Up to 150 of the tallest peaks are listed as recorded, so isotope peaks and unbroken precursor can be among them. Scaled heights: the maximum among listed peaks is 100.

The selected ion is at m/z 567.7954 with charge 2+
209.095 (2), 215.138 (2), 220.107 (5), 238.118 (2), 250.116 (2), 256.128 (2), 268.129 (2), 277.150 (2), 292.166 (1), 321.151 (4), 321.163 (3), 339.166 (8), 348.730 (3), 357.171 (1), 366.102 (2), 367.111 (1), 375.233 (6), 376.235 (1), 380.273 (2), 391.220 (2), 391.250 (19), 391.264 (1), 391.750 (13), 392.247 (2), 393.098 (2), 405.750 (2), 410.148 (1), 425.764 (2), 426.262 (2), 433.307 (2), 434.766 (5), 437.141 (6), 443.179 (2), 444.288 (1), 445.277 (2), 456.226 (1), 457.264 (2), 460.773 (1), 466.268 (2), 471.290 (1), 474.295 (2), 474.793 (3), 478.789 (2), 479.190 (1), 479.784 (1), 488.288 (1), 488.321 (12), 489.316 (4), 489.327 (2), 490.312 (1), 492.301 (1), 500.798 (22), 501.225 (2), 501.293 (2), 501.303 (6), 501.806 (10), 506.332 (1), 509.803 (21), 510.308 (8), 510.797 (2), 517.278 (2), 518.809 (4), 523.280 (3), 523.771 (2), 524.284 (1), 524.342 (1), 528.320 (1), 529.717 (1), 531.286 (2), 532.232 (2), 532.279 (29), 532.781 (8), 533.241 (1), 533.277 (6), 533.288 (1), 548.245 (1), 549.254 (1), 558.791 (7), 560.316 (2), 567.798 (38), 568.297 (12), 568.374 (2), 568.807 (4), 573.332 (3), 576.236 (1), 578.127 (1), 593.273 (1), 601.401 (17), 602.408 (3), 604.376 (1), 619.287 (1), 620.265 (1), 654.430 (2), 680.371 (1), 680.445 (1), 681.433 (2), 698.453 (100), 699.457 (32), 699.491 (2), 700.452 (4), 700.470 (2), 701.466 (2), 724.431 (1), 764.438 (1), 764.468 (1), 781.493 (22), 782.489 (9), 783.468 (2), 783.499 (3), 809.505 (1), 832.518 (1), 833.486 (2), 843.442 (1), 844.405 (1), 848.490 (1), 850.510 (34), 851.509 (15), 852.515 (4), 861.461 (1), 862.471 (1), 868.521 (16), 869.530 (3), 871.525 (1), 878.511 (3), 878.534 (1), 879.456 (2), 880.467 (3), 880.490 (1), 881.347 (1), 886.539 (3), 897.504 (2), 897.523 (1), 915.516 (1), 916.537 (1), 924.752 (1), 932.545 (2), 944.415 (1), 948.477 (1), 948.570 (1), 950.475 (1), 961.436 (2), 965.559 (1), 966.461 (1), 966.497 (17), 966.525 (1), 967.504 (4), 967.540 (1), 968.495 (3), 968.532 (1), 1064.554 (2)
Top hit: APST[+79.9663]PLLTVR (prob. 99%)
Mods: phosphorylation on T4
Formula: C47H84N13O17P
Calculated monoisotopic mass: 1133.5846 Da
Error: -7.3 ppm
Explained intensity: 56%
Protein: Eukaryotic translation initiation factor 2A (EIF2A, Q9BY44)
Organism: Homo sapiens
Neutral mass: 1133.576 Da
Order not shown by the fragments: T8-R10
Ion assignments:
ion	m/z
LT internal	215.138
b3-H2O	238.118
b3	256.128
b4-H3PO4	339.166
PST[+79.9663] internal	366.102
y3	375.233
y3 13C	376.235
y7-H3PO4++	391.250
y7-H3PO4++ 13C	391.750
y8-H3PO4++	434.766
b4	437.141
y4-NH3	471.290
ST[+79.9663]PL internal	479.190
y4	488.321
y4 13C	489.327
p-H3PO4++	518.809
PLLTV internal	524.342
y9++	532.279
y9++ 13C	532.781
y9++ 13C2	533.288
p-H2O++	558.791
p++	567.798
p++ 13C	568.297
PST[+79.9663]PL internal	576.236
y5	601.401
y5 13C	602.408
y6-H2O	680.445
y6	698.453
y6 13C	699.457
y7-H3PO4	781.493
y7-H2O	861.461
y7-H2O 13C	862.471
y8-H3PO4	868.521
y8-H3PO4 13C	869.530
y8	966.497
y8 13C	967.504

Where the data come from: Source organism: Homo sapiens. Proteolytic enzyme: trypsin. The data come from autoflex.